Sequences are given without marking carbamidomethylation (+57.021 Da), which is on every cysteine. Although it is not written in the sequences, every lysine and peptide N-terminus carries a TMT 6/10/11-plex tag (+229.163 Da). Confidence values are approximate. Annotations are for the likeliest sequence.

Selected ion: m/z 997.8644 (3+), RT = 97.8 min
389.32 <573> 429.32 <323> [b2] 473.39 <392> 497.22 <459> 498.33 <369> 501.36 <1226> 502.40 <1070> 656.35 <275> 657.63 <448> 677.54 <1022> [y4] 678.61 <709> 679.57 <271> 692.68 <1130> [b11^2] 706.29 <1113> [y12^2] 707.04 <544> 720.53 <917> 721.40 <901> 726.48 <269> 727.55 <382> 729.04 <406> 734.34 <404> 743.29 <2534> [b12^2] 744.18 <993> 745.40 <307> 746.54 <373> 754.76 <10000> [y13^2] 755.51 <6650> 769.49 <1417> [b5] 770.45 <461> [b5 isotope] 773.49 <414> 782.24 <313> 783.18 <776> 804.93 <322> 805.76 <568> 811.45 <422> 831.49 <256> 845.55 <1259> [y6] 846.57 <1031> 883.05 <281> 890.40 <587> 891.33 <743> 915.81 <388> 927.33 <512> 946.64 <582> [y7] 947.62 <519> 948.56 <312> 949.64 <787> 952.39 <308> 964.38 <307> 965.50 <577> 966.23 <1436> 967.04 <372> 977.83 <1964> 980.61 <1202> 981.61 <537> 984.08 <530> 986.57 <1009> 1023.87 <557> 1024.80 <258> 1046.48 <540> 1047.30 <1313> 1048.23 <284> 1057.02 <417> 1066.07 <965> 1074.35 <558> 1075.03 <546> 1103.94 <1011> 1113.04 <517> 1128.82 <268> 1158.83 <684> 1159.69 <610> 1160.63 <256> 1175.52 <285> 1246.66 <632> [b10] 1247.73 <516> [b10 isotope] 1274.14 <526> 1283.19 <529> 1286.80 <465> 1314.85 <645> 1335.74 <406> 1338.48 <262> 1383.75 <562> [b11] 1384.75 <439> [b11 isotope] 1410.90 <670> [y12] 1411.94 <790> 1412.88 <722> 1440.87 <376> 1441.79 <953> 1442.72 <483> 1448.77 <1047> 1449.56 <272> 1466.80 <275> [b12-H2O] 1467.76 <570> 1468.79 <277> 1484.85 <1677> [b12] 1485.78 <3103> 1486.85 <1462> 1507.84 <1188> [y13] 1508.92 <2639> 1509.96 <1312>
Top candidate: AQPQDSATFAHTPPPAQATPAPGFK
Match confidence: confident, 99%
Not ruled out: none
Chemical formula: C130[13C]8H209N33[15N]2O39; Monoisotopic mass: 2990.5656 Da; Intensity explained: 30%; Backbone bonds with an ion: 9 of 24; Taxon: Homo sapiens

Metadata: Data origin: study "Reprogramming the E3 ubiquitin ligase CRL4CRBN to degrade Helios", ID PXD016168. The sample material stems from Homo sapiens. Experimental condition: run type: fraction series; strain: Jurkat; material: cells; health: T-cell acute lymphoblastic leukemia cell line; time: 4 hours; tmt channels: vehicle (DMSO) x3, ALV1 1 µM, ALV2 1 µM; fraction: 13. The peptides come from proteins digested with trypsin. The instrument in this experiment was Orbitrap Fusion Lumos; ions were fragmented by CID. Fragment m/z values are accurate only to about 0.5.